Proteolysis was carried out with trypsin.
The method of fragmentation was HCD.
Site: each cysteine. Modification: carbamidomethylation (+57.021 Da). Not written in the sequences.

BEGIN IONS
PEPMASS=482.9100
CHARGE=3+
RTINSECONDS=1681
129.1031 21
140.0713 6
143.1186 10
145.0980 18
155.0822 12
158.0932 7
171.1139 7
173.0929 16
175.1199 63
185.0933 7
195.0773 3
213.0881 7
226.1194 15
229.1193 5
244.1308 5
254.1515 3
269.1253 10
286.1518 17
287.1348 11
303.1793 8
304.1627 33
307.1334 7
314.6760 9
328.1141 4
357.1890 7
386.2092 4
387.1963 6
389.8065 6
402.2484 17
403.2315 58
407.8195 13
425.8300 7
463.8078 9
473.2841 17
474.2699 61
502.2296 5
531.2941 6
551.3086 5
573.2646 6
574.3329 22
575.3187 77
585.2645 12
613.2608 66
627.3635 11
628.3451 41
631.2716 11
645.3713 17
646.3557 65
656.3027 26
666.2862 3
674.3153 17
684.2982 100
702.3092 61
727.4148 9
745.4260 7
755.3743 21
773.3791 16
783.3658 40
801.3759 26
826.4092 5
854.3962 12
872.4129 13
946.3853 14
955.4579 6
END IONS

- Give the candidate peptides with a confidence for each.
  - ETDREAVATAVQ[Deamidated]R [90%]

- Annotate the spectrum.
  y1 (175.1199), y2 (304.1627), y3 (403.2315), y4 (474.2699), y5 (575.3187), y6 (646.3557), y7 (745.4260), y10 2+ (551.3086), b4 (502.2296), b5 (631.2716), b6 (702.3092), b7 (801.3759), b8 (872.4129), y1-NH3 (158.0932), y2-H2O (286.1518), y2-NH3 (287.1348), y3-NH3 (386.2092), y6-H2O (628.3451), y6-H2O 2+ (314.6760), y7-H2O (727.4148), b2-H2O (213.0881), b3-H2O (328.1141), b5-H2O (613.2608), b5-H2O 2+ (307.1334), b6-H2O (684.2982), b7-H2O (783.3658), b8-H2O (854.3962), b9-H2O (955.4579), a6 (674.3153), a7 (773.3791), internal-AV-CO (143.1186), internal-AT-CO (145.0980), internal-AT-H2O (155.0822), internal-AV (171.1139), internal-AT (173.0929), internal-ATA-H2O (226.1194), internal-VQ[Deamidated] (229.1193), internal-ATA (244.1308), internal-REA (357.1890)

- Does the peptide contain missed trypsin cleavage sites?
  1, C-terminal to R4.

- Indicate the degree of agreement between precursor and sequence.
  With a calculated m/z of 482.9110, the error comes to -2.0 ppm.

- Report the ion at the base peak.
  m/z 684.2982 is due to b6-H2O, that is, the first 6 residues (ETDREA), charge 1+ after loss of water.

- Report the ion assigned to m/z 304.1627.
  That's y2 at m/z 304.1627, in other words the last 2 residues (QR), charge 1+.